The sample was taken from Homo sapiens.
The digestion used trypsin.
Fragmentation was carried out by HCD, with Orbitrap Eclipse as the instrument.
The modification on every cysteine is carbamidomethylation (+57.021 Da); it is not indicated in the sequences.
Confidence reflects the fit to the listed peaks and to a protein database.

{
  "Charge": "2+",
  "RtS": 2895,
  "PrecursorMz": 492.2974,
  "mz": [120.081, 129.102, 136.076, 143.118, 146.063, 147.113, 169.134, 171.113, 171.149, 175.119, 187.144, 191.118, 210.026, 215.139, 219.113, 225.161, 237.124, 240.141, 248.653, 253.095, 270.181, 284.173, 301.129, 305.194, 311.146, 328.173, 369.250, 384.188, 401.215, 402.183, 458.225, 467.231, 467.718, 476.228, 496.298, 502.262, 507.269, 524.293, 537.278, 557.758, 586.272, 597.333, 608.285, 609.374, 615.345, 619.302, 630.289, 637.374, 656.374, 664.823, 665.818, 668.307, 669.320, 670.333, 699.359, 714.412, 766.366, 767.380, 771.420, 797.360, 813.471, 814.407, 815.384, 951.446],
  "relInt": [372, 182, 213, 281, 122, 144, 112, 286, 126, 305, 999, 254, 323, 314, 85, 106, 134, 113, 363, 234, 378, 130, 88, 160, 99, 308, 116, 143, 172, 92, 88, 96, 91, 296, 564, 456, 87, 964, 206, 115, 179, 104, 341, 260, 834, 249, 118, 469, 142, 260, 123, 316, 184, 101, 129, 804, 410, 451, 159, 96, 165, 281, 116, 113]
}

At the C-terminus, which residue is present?
Arginine, symbol R.

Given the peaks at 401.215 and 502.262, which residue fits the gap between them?
Gap 101.047: threonine (T), residue mass 101.048.

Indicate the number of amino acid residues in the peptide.
Residue count: 9.

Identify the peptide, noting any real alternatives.
1. GLVVLTPER (confidence 99%)

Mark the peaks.
143.118 -> a2, 171.113 -> b2, 175.119 -> y1, 270.181 -> b3, 369.250 -> b4, 384.188 -> y3-NH3, 401.215 -> y3, 502.262 -> y4, 597.333 -> y5-H2O, 615.345 -> y5, 714.412 -> y6

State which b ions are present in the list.
b2, b3 and b4.

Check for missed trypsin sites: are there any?
None.

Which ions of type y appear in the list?
y1, y3, y4, y5 and y6.